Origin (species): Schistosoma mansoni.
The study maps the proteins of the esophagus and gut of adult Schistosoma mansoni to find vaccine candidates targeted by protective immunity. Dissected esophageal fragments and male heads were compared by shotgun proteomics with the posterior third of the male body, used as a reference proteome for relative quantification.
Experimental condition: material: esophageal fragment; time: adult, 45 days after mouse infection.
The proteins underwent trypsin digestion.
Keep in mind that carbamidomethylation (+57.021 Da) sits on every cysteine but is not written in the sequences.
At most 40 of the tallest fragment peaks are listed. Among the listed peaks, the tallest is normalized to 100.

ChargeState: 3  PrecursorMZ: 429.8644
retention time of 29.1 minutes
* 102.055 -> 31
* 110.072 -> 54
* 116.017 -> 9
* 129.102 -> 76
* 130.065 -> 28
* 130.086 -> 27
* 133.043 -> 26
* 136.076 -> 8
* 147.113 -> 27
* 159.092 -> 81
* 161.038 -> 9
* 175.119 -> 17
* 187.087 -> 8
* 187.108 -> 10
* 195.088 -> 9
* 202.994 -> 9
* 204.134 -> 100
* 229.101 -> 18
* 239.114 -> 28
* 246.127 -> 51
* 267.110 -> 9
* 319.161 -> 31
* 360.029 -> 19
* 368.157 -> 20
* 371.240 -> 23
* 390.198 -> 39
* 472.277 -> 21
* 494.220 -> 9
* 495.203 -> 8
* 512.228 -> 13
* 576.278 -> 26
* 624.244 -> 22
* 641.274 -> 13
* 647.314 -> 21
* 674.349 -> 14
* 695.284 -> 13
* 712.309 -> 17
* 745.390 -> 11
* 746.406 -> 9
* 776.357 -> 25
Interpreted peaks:
m/z 147.113: y1
m/z 204.134: y2
m/z 319.161: y3
m/z 390.198: y4
m/z 576.278: y5
m/z 647.314: y6
m/z 776.357: y7
m/z 512.228: b4
m/z 641.274: b5
m/z 712.309: b6
m/z 129.102: y1-H2O
m/z 130.086: y1-NH3
m/z 187.108: y2-NH3
m/z 187.087: y4-NH3 2+
m/z 494.220: b4-H2O
m/z 133.043: a1
m/z 246.127: a2
m/z 239.114: int(TH)
m/z 267.110: int(HE)
m/z 368.157: int(THE)
m/z 102.055: imm. E
m/z 110.072: imm. H
m/z 159.092: imm. W
Rank 1: CLTHEAWADGK - very strong
Modifications: only the fixed ones; Theoretical neutral mass: 1286.5714 Da; Precursor error: -0.0 ppm; From protein: Putative alpha-actinin (A0A3Q0KE94); Position in protein: 408-418; Species: Schistosoma mansoni; Neutral mass: 1286.571 Da; Residues the ladder does not order: C1-H4